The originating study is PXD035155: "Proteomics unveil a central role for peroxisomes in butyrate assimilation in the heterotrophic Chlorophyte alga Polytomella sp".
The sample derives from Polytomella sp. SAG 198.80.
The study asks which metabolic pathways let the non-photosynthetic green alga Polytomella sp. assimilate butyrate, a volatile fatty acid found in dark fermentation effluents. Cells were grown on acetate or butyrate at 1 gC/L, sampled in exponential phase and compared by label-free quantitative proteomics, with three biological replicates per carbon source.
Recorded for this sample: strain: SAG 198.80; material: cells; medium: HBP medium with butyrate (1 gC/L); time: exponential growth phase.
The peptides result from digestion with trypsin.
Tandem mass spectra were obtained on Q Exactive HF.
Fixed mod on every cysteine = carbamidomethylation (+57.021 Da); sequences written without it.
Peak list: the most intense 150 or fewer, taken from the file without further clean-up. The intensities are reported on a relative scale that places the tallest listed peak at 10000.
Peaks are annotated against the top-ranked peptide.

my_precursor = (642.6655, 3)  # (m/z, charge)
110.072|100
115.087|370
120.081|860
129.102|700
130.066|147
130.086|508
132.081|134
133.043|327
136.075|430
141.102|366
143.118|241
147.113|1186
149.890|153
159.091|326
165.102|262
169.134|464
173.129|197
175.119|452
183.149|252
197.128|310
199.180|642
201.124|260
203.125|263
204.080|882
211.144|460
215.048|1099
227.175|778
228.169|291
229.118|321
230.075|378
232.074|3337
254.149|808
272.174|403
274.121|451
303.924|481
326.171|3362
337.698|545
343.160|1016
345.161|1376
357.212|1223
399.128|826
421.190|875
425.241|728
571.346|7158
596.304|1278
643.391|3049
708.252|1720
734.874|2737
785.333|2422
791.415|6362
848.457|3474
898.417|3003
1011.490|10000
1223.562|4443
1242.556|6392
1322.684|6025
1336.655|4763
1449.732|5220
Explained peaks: y1 +K = 147.113; y5 = 571.346; y12^2 = 734.874; y13^2 +L = 791.415; b2 +AC = 232.074; b3 +L = 345.161; b10 = 1242.556; y1-H2O = 129.102; y1-NH3 = 130.086; y2-H2O = 228.169; y3-H2O = 357.212; a2 = 204.080; PVE internal = 326.171; LFC internal = 421.190; PVEV internal = 425.241; imm F = 120.081; imm C(cam) = 133.043
ID: ACLLFCLLNDLPVEVK + a sodium ion in place of a proton (+21.982 Da) (site open)
Reliability: 0.40
Runners-up: something else 0.60